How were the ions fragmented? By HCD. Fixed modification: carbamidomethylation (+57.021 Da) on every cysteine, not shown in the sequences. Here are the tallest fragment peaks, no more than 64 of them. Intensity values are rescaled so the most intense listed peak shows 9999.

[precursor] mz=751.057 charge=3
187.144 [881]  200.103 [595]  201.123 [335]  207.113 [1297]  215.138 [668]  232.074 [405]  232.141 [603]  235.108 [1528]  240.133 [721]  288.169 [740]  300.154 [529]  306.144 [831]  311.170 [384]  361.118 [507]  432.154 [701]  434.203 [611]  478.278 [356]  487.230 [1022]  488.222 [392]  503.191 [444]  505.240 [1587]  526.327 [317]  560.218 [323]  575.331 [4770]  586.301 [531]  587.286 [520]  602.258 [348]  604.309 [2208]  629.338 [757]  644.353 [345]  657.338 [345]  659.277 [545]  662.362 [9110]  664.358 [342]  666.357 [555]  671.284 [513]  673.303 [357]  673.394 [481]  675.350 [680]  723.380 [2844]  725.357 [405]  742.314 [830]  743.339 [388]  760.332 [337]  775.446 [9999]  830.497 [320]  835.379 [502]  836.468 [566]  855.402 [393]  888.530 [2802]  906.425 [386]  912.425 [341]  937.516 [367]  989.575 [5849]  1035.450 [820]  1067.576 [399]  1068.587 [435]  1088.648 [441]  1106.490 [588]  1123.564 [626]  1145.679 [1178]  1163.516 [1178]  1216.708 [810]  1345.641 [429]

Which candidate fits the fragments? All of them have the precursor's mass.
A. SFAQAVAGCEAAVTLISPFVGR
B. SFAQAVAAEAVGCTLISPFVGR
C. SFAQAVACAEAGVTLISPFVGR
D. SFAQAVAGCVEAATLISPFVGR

Option: C; peptide: SFAQAVACAEAGVTLISPFVGR. Compare the matched b and y ions: 16 for A, 14 for B, 20 for C and 14 for D.

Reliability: 99%
Peak identities:
187.144: internal TL-CO
200.103: internal AQ
201.123: internal VT
207.113: a2
215.138: internal TL
232.074: internal AC
232.141: y2
235.108: b2
288.169: y5++
306.144: b3
361.118: internal CAE
432.154: internal ACAE
434.203: b4
478.278: y4
487.230: b5-H2O
505.240: b5
575.331: y5
586.301: b6-H2O
587.286: b6-NH3
604.309: b6
644.353: y6-H2O
657.338: b7-H2O
662.362: y6
675.350: b7
775.446: y7
835.379: b8
888.530: y8
989.575: y9
1035.450: b10
1088.648: y10
1106.490: b11
1163.516: b12
1216.708: y12
Probable second peptide in the scan: LGELLFPSSLAGETLGSFSGLR/3 at m/z 751.07, with b3 300.154, b5 526.327, y6 666.357, b6 673.394, y7 723.380, y8 836.468, y9 937.516